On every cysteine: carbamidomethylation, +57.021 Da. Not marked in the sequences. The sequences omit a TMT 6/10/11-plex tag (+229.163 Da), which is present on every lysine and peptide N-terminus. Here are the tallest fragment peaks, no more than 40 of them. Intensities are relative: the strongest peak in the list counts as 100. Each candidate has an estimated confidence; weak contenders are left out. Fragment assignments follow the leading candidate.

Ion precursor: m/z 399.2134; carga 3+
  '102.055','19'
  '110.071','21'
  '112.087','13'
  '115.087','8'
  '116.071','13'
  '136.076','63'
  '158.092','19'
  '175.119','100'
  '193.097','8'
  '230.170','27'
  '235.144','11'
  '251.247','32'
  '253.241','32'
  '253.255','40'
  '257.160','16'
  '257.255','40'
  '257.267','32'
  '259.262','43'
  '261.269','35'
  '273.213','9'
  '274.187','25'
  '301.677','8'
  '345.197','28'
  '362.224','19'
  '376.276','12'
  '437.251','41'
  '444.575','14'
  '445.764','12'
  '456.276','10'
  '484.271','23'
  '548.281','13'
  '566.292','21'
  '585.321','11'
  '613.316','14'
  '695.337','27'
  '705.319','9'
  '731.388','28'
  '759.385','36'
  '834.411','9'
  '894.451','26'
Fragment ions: 175.12 [y1 +R], 274.19 [y2 +V], 437.25 [y3 +Y], 566.29 [y4 +E], 695.34 [y5 +E], 345.20 [b1 +D], 759.39 [b4 +REE], 158.09 [y1-NH3], 257.16 [y2-NH3], 548.28 [y4-H2O], 834.41 [y6-NH3], 484.27 [b2-NH3], 613.32 [b3-NH3], 731.39 [a4], 102.06 [imm(E)], 112.09 [imm(R-NH3)], 136.08 [imm(Y)], 230.17 [tag ion]
Sequence: DREEYVR (0.99)
Modifications: only the fixed ones
Chemical formula: C48[13C]4H83N14[15N]O17
Share of listed intensity explained: 54%
Backbone bonds with an ion: 6 of 6
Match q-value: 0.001

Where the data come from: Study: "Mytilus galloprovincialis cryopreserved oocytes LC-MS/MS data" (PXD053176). Source species: Mytilus galloprovincialis. Sample details: material: oocytes; multiplexed conditions: seawater control, DMSO 1.5 M, ethylene glycol 1.5 M, each cryoprotectant with flash freezing or monitored slow freezing; fraction: 1. The proteins were cleaved with trypsin. The measurements were made on LTQ Orbitrap Elite.